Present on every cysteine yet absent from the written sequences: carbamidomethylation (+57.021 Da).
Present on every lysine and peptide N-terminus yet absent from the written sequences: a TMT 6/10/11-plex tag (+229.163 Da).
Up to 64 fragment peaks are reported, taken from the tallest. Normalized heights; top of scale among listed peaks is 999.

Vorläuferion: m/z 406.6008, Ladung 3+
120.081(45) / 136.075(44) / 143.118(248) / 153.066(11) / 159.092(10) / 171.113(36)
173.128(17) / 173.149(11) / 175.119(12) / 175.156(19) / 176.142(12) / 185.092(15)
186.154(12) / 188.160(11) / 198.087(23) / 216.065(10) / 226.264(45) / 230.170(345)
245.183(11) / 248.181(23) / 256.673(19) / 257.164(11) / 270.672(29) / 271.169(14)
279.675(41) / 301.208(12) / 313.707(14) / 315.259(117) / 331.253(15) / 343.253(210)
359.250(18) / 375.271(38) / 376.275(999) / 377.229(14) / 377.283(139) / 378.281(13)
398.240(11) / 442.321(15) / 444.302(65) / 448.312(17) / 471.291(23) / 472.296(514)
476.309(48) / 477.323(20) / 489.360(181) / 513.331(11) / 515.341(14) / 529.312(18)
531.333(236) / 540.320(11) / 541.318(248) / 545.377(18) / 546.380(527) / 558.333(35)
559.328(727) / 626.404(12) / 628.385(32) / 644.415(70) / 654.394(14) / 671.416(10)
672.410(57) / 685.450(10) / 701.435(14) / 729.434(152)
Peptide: IESLGIK
ID confidence: 0.80
Other candidates: IESIGLK - 0.15
Precursor neutral mass: 1216.781 Da
Assigned peaks for the first candidate: [(376.275, "y1"), (489.360, "y2"), (245.183, "y2++"), (546.380, "y3"), (343.253, "b1"), (472.296, "b2"), (559.328, "b3"), (672.410, "b4"), (729.434, "b5"), (359.250, "y1-NH3"), (541.318, "b3-H2O"), (315.259, "a1"), (444.302, "a2"), (531.333, "a3"), (644.415, "a4"), (701.435, "a5"), (143.118, "int LG-CO"), (171.113, "int LG"), (230.170, "intact tag")]

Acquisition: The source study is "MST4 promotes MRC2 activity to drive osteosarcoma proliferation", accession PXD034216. Taxon: Homo sapiens. The sample: strain: SaOS-2; material: osteosarcoma cells; tmt mix: MST4 overexpression and empty vector control, three replicates each. The digestion used trypsin. The instrument was Orbitrap Fusion, and the fragmentation method was HCD.